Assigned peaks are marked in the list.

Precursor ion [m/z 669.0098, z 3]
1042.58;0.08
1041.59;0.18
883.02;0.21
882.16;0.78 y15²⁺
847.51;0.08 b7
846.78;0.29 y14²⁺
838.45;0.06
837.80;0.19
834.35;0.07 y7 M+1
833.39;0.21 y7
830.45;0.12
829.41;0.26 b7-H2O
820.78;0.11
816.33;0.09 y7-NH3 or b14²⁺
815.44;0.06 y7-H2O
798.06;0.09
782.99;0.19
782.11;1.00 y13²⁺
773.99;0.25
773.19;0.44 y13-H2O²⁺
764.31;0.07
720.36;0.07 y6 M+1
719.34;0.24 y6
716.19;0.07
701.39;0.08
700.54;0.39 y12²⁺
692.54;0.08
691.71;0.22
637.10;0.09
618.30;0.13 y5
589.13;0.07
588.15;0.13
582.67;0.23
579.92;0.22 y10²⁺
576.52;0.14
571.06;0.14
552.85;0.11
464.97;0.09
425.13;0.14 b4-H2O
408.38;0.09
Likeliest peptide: EIAEYKLPDLNTENLDK
Match confidence: 0.99
Mods: none
Formula: C88H141N21O32
Calculated monoisotopic mass: 2004.0052 Da
Mass error: +1.2 ppm
Explained intensity: 59%
Bond coverage: 8 of 16
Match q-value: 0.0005
Taxon: Mesomycoplasma hyopneumoniae
Observed mass: 2004.008 Da

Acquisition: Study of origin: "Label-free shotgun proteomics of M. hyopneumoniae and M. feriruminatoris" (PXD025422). Organisms in this study: Mesomycoplasma hyopneumoniae 232 and Mycoplasma feriruminatoris. Experimental condition: strain: 232; material: cells; medium: Hayflick medium without glucose with 0.5% sodium pyruvate; time: 48 h growth. Cleavage enzyme: trypsin. Spectra from LTQ Orbitrap Velos, fragmentation method CID. Low-resolution MS/MS; allow 0.5 m/z on fragment masses.